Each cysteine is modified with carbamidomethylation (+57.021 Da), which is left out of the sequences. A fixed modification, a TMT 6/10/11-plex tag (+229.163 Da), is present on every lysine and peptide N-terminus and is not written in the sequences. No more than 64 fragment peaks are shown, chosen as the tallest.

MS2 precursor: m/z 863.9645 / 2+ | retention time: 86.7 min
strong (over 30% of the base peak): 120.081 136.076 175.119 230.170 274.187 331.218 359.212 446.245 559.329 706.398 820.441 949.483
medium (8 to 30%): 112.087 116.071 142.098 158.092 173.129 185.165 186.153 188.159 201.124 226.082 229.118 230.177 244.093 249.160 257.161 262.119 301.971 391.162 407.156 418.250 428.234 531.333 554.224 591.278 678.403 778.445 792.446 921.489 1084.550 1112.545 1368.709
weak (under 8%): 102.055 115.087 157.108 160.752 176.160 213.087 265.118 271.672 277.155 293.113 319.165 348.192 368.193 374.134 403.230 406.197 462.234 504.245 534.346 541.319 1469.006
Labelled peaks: 175.12 y1 +R; 274.19 y2 +V; 403.23 y3 +E; 778.45 y6 +YIV; 1368.71 y11; 359.21 b1 +E; 446.25 b2 +S; 559.33 b3 +L; 706.40 b4 +F; 820.44 b5 +N; 949.48 b6 +E; 1112.55 b7 +Y; 157.11 y1-H2O; 158.09 y1-NH3; 257.16 y2-NH3; 428.23 b2-H2O; 541.32 b3-H2O; 331.22 a1; 418.25 a2; 531.33 a3; 678.40 a4; 792.45 a5; 921.49 a6; 1084.55 a7; 173.13 internal-SL-CO; 201.12 internal-SL; 226.08 internal-NE-H2O; 229.12 internal-VE; 244.09 internal-NE; 249.16 internal-YI-CO; 262.12 internal-FN; 265.12 internal-EY-CO; 277.16 internal-YI; 293.11 internal-EY; 348.19 internal-SLF; 391.16 internal-FNE; 406.20 internal-EYI; 407.16 internal-NEY; 462.23 internal-SLFN; 504.25 internal-LFNE; 554.22 internal-FNEY; 102.06 E immonium; 112.09 R-NH3 immonium; 120.08 F immonium; 136.08 Y immonium; 230.17 tag ion
Peptide: ESLFNEYIVEVR
Estimated confidence: 0.99
Competing matches: -
Mods: only the fixed ones
Molecular formula: C76[13C]4H124N17[15N]O24
Explained intensity: 88%
Backbone bonds with an ion: 10 of 11
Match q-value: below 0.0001
Precursor neutral mass: 1725.914 Da

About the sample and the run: The analysed material came from Drosophila melanogaster. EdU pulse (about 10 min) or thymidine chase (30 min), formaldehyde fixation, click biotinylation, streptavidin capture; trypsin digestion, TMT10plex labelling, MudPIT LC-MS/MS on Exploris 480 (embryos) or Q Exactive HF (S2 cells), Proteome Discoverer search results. Sample details: material: whole embryos; time: 3-5 h after egg laying (post-MZT); extract: iPOND streptavidin pull-down of EdU-labelled nascent chromatin; multiplexed conditions: EdU pulse and thymidine chase replicates. The proteins underwent trypsin digestion. Which fragmentation method? HCD.